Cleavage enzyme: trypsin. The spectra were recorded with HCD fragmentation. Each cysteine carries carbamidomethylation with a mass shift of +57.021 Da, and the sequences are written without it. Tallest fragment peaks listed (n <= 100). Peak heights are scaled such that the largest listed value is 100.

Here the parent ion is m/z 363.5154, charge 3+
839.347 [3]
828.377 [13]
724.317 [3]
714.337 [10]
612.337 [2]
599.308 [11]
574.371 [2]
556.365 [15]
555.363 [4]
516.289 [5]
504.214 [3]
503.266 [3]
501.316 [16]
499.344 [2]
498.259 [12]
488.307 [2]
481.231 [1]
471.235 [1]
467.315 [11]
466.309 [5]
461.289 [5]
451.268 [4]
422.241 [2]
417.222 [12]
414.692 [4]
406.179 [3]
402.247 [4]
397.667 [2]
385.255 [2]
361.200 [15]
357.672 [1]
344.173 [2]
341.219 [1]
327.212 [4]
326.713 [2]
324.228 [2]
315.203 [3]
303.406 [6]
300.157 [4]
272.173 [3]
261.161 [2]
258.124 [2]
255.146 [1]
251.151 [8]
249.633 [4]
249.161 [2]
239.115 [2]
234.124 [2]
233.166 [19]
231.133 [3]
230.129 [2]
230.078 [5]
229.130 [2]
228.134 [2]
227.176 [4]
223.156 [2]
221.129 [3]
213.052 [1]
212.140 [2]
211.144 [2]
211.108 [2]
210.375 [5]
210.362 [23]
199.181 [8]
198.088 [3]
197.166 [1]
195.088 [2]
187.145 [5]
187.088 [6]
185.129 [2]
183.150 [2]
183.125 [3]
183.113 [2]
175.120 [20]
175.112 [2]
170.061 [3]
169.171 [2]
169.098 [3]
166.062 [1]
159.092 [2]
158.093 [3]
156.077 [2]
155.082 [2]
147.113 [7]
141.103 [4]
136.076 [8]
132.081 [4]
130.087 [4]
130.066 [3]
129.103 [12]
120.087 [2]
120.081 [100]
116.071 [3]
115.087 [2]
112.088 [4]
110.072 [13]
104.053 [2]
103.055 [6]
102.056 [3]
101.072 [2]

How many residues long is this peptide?
8 residues long.

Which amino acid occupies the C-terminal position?
Arginine (R).

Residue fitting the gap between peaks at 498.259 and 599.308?
For a gap of 101.049, the match is threonine (T), with residue mass 101.048.

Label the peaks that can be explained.
175.12 -> y1 +R | 361.20 -> y2 +W | 498.26 -> y3 +H | 249.63 -> y3(2+) | 599.31 -> y4 +T | 300.16 -> y4(2+) | 714.34 -> y5 +D | 357.67 -> y5(2+) | 828.38 -> y6 +N | 414.69 -> y6(2+) | 471.24 -> y7(2+) +I | 261.16 -> b2 +FI | 158.09 -> y1-17 | 344.17 -> y2-17 | 481.23 -> y3-17 | 406.18 -> y6-17(2+) | 233.17 -> a2 | 228.13 -> internal IN | 230.08 -> internal ND | 239.12 -> internal TH | 110.07 -> imm(H) | 112.09 -> imm(R-17) | 120.08 -> imm(F) | 159.09 -> imm(W)

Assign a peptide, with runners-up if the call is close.
  FINDTHWR: 0.99

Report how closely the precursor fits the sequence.
Theory gives m/z 363.5139; the error is then +4.1 ppm.